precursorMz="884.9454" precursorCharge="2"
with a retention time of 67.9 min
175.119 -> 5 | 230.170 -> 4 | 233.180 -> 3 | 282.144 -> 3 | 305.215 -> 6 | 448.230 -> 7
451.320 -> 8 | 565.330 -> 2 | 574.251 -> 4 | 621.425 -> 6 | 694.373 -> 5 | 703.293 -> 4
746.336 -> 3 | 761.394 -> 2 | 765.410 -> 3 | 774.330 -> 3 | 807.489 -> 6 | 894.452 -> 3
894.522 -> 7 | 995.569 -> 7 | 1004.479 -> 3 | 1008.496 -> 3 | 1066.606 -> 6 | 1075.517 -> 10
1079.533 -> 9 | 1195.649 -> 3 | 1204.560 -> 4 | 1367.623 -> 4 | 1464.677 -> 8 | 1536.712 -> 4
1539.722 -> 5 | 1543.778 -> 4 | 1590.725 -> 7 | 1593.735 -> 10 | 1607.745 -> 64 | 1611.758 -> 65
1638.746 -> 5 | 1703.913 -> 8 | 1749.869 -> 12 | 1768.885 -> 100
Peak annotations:
175.12 y1
448.23 y3
761.39 y6
1004.48 y8
1075.52 y9
1204.56 y10
1367.62 y11
565.33 b2
694.37 b3
765.41 b4
894.45 b5
1008.50 b6
1079.53 b7
1768.89 prec
305.22 whole tag
Rank 1: [+304.2071]-PYEAENAIESWR
Match confidence: fairly high
Competing matches: none
Modifications: a TMTpro tag on the N-terminus; Calculated monoisotopic mass: 1767.8753 Da; Precursor error: +0.6 ppm; Protein: F-actin-capping protein subunit alpha-2 (Capza2, Q3T1K5); Organism: Rattus norvegicus

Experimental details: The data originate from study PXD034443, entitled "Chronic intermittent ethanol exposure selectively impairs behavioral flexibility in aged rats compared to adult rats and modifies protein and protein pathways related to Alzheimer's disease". Sample from Rattus norvegicus. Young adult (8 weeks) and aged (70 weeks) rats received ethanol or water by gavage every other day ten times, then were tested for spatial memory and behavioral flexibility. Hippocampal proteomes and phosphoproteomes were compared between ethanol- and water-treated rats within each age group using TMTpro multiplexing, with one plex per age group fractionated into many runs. Conditions of this sample: material: hippocampus; time: aged (70 weeks old at start); tmt mix: ethanol gavage and water gavage rats; fraction: 15. The protein sample was treated with trypsin for digestion. For these measurements the instrument was Q Exactive HF.